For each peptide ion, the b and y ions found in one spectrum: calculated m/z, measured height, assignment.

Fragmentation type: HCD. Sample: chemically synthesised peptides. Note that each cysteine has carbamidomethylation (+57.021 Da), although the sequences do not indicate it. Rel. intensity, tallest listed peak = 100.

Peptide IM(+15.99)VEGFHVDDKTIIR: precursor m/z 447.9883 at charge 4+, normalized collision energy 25
<peaks>
175.119 17% [y1]
201.147 5% [y3 2+]
251.671 16% [y4 2+]
261.127 35% [b2]
288.203 51% [y2]
315.719 20% [y5 2+]
360.195 8% [b3]
366.208 8% [y9 3+]
373.232 73% [y6 2+]
401.287 79% [y3]
415.231 28% [y10 3+]
415.697 8% [b7 2+]
429.873 3% [b11 3+]
430.745 16% [y7 2+]
434.238 13% [y11 3+]
463.555 4% [b12 3+]
477.253 12% [y12 3+]
480.280 24% [y8 2+]
489.238 3% [b4]
502.335 69% [y4]
510.275 76% [y13 3+]
522.745 24% [b9 2+]
538.945 5% [b14 3+]
546.259 1% [b5]
548.809 33% [y9 2+]
559.287 65% [y14 3+]
580.258 7% [b10 2+]
622.343 35% [y10 2+]
630.430 7% [y5]
644.306 17% [b11 2+]
650.854 91% [y11 2+]
693.328 3% [b6]
694.829 3% [b12 2+]
715.375 100% [y12 2+]
745.457 5% [y6]
764.910 17% [y13 2+]
830.387 1% [b7]
860.484 11% [y7]
929.455 1% [b8]
959.552 8% [y8]
1159.509 1% [b10]
</peaks>

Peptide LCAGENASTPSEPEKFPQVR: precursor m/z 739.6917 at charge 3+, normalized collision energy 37
<peaks>
175.119 13% [y1]
274.122 40% [b2]
274.187 2% [y2]
345.159 6% [b3]
387.735 2% [y6 2+]
402.181 2% [b4]
402.246 2% [y3]
499.299 63% [y4]
500.782 20% [y8 2+]
531.223 2% [b5]
565.304 2% [y9 2+]
608.820 5% [y10 2+]
645.266 1% [b6]
646.367 35% [y5]
657.346 46% [y11 2+]
707.870 10% [y12 2+]
716.303 1% [b7]
751.386 8% [y13 2+]
774.462 25% [y6]
786.904 6% [y14 2+]
843.926 6% [y15 2+]
903.505 10% [y7]
908.415 1% [b17 2+]
936.958 4% [y17 2+]
972.477 6% [y18 2+]
1000.557 100% [y8]
1129.600 9% [y9]
1216.632 11% [y10]
1313.685 81% [y11]
1414.733 9% [y12]
1501.765 11% [y13]
1572.802 2% [y14]
</peaks>

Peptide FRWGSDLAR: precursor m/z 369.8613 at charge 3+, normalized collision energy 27
<peaks>
175.119 27% [y1]
180.124 6% [y3 2+]
237.637 2% [y4 2+]
245.632 2% [b3 2+]
246.156 100% [y2]
274.142 4% [b4 2+]
281.153 2% [y5 2+]
304.177 25% [b2]
317.658 4% [b5 2+]
359.240 76% [y3]
375.172 4% [b6 2+]
474.267 50% [y4]
480.754 30% [y8 2+]
490.256 6% [b3]
547.278 24% [b4]
561.299 13% [y5]
618.321 7% [y6]
634.310 10% [b5]
749.337 31% [b6]
</peaks>

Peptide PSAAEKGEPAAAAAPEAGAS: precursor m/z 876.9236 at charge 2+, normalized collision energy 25
<peaks>
256.129 2% [b3]
305.146 5% [y4]
327.166 2% [b4]
456.209 4% [b5]
531.241 100% [y6]
540.770 6% [b12 2+]
576.288 15% [b13 2+]
584.304 5% [b6]
602.278 24% [y7]
611.807 16% [b14 2+]
641.325 2% [b7]
673.315 5% [y8]
724.854 9% [b16 2+]
744.352 5% [y9]
760.373 13% [b17 2+]
770.368 26% [b8]
788.884 15% [b18 2+]
815.389 7% [y10]
824.402 17% [b19 2+]
938.458 4% [b10]
983.479 13% [y12]
1009.495 12% [b11]
1080.532 13% [b12]
1151.569 19% [b13]
1222.606 70% [b14]
</peaks>

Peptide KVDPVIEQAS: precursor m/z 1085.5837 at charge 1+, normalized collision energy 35
<peaks>
106.050 3% [y1]
177.087 2% [y2]
228.171 5% [b2]
305.146 10% [y3]
343.198 100% [b3]
434.188 6% [y4]
440.250 8% [b4]
539.319 70% [b5]
547.272 6% [y5]
652.403 63% [b6]
743.393 42% [y7]
781.445 37% [b7]
858.420 3% [y8]
909.504 22% [b8]
980.541 22% [b9]
</peaks>

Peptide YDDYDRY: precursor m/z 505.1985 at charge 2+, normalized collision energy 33
<peaks>
182.081 21% [y1]
279.098 16% [b2]
338.182 23% [y2]
394.124 7% [b3]
453.209 21% [y3]
616.273 49% [y4]
731.299 85% [y5]
828.316 8% [b6]
846.326 100% [y6]
</peaks>

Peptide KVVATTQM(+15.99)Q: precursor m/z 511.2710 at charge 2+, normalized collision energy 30
<peaks>
147.076 77% [y1]
228.171 47% [b2]
294.112 100% [y2]
327.239 19% [b3]
364.719 11% [b7 2+]
398.276 27% [b4]
422.170 21% [y3]
438.236 14% [b8 2+]
499.324 18% [b5]
523.218 22% [y4]
600.372 8% [b6]
624.266 21% [y5]
695.303 7% [y6]
728.430 29% [b7]
794.371 16% [y7]
875.466 19% [b8]
</peaks>

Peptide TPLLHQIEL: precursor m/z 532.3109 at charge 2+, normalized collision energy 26
<peaks>
132.102 26% [y1]
199.108 11% [b2]
261.145 16% [y2]
312.192 8% [b3]
345.700 25% [b6 2+]
374.229 4% [y3]
402.242 25% [b7 2+]
425.276 3% [b4]
433.261 2% [y7 2+]
466.764 100% [b8 2+]
481.787 33% [y8 2+]
502.287 3% [y4]
562.335 9% [b5]
639.346 8% [y5]
690.393 33% [b6]
752.430 8% [y6]
803.477 54% [b7]
865.514 16% [y7]
932.520 36% [b8]
962.567 7% [y8]
</peaks>

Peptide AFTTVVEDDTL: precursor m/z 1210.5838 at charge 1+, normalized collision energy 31
<peaks>
219.113 81% [b2]
233.150 16% [y2]
320.160 62% [b3]
421.208 53% [b4]
520.277 100% [b5]
619.345 31% [b6]
691.314 22% [y6]
</peaks>

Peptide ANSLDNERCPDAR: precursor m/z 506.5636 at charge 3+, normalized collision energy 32
<peaks>
175.119 10% [y1]
186.087 22% [b2]
246.156 100% [y2]
273.119 5% [b3]
387.687 5% [y6 2+]
452.209 5% [y7 2+]
458.236 8% [y4]
501.230 2% [b5]
509.230 32% [y8 2+]
566.744 68% [y9 2+]
618.266 5% [y5]
623.286 29% [y10 2+]
666.802 76% [y11 2+]
723.823 14% [y12 2+]
</peaks>

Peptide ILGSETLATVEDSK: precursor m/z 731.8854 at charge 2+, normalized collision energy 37
<peaks>
147.113 18% [y1]
227.175 99% [b2]
234.145 100% [y2]
284.197 29% [b3]
349.172 62% [y3]
371.229 5% [b4]
478.214 91% [y4]
482.253 3% [y9 2+]
500.271 2% [b5]
577.283 67% [y5]
601.319 6% [b6]
678.330 88% [y6]
714.403 7% [b7]
749.368 98% [y7]
862.452 37% [y8]
963.499 36% [y9]
1092.542 12% [y10]
1179.574 9% [y11]
1236.595 45% [y12]
1349.679 7% [y13]
</peaks>

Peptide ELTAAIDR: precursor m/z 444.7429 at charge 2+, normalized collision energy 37
<peaks>
175.119 94% [y1]
243.134 13% [b2]
290.146 20% [y2]
403.230 40% [y3]
474.267 100% [y4]
545.304 73% [y5]
646.352 83% [y6]
</peaks>

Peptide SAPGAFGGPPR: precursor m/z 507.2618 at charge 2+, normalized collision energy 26
<peaks>
159.076 3% [b2]
369.224 1% [y3]
426.246 2% [y4]
428.227 100% [y9 2+]
463.746 1% [y10 2+]
483.267 8% [y5]
630.336 7% [y6]
701.373 6% [y7]
758.394 8% [y8]
855.447 7% [y9]
</peaks>

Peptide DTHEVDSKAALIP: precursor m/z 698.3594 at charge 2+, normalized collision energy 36
<peaks>
116.071 100% [y1]
217.082 7% [b2]
229.155 29% [y2]
354.141 63% [b3]
456.707 14% [b8 2+]
483.183 97% [b4]
492.225 37% [b9 2+]
527.744 75% [b10 2+]
582.252 78% [b5]
584.286 27% [b11 2+]
697.279 65% [b6]
784.311 34% [b7]
912.406 30% [b8]
983.443 22% [b9]
1054.480 28% [b10]
1167.564 23% [b11]
</peaks>